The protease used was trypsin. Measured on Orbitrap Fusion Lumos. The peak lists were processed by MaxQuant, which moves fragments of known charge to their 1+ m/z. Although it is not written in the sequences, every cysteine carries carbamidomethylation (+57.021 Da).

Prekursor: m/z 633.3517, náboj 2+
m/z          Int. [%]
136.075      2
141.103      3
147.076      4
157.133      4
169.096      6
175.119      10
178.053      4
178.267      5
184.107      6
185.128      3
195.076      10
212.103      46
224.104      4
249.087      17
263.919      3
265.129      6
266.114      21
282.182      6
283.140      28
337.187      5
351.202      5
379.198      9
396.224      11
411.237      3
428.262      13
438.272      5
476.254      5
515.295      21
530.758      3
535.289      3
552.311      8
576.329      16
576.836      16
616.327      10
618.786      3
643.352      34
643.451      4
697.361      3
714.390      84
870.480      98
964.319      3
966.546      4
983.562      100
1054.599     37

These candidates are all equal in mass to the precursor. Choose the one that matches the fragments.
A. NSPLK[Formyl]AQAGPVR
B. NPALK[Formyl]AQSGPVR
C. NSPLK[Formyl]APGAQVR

B (NPALK[Formyl]AQSGPVR).

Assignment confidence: 0.90
Assignments:
m/z 983.562: y9
m/z 870.480: y8
m/z 714.390: y7
m/z 212.103: b2
m/z 1054.599: y10
m/z 643.352: y6
m/z 283.140: b3
m/z 266.114: b3-17
m/z 515.295: y5
m/z 576.836: y11^2+ isotope
m/z 576.329: y11^2+
m/z 428.262: y4
m/z 396.224: b4
m/z 195.076: b2-17
m/z 175.119: y1
m/z 379.198: b4-17
m/z 552.311: b5
m/z 184.107: a2
m/z 265.129: b3-18
m/z 169.096: int(PA)
m/z 282.182: int(PAL)
m/z 438.272: int(PALK[Formyl])
m/z 157.133: int(AL-28)
m/z 697.361: y7-17
m/z 535.289: b5-17
m/z 411.237: y4-17
m/z 185.128: int(AL)
m/z 141.103: int(PA-28)